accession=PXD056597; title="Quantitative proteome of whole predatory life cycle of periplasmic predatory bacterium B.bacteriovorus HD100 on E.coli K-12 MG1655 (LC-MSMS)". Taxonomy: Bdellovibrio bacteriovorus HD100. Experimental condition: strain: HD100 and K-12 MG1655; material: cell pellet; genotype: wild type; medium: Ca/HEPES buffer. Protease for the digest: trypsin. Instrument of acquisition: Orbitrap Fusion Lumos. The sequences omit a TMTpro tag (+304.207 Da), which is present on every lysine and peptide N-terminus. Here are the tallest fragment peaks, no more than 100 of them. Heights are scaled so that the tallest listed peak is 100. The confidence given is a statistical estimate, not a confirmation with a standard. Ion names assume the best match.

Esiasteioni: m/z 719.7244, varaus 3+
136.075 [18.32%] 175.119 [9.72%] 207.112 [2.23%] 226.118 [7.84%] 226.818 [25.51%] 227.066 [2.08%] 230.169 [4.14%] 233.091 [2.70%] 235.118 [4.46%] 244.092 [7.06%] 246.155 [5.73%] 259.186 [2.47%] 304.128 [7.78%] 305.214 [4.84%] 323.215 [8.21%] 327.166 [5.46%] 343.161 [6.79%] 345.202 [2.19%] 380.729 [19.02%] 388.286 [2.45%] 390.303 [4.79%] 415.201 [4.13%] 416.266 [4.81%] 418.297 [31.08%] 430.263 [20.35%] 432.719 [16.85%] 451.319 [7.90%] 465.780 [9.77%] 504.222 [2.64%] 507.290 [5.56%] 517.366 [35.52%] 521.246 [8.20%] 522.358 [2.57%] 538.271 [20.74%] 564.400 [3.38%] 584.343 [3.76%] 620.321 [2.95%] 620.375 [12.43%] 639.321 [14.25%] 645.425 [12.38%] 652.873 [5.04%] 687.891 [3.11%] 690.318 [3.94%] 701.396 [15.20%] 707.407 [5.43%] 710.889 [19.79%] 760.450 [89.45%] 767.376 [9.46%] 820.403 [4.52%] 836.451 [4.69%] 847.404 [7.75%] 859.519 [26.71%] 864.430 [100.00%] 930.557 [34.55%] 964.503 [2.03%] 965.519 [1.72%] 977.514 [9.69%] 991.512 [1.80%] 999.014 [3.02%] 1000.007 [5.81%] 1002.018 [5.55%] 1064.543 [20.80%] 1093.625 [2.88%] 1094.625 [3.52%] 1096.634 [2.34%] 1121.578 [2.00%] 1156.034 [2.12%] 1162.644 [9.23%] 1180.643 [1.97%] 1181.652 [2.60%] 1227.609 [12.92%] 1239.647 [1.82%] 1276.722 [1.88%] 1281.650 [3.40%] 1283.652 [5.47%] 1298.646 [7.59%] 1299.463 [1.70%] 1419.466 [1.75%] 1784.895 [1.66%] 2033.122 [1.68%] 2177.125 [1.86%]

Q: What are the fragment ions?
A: {"175.12": "y1+", "538.27": "y4+", "639.32": "y5+", "767.38": "y6+", "864.43": "y7+", "432.72": "y7++", "977.51": "y8+", "1064.54": "y9+", "1227.61": "y10+", "1298.65": "y11+", "418.30": "b1+", "517.37": "b2+", "645.43": "b3+", "760.45": "b4+", "859.52": "b5+", "930.56": "b6+", "1093.63": "b7+", "1180.64": "b8+", "521.25": "y4-NH3+", "847.40": "y7-NH3+", "1162.64": "b8-H2O+", "390.30": "a1+", "226.12": "int. PQ", "235.12": "int. PH", "244.09": "int. QD", "327.17": "int. PQT", "343.16": "int. VQD", "690.32": "int. PQTPHE", "136.08": "Y immonium", "305.21": "intact tag", "1094.63": "b7+ 13C", "1181.65": "b8+ 13C"}

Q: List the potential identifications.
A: LVQDVAYSLPQTPHER (very strong, 99%)

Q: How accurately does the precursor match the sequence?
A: The theoretical m/z is 719.7256, which gives an error of -1.7 ppm.

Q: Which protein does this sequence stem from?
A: Ribosomal RNA small subunit methyltransferase G 2 (rsmG2, Q6MMJ3), residues 202 to 217.

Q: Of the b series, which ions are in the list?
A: b1, b2, b3, b4, b5, b6, b7 and b8.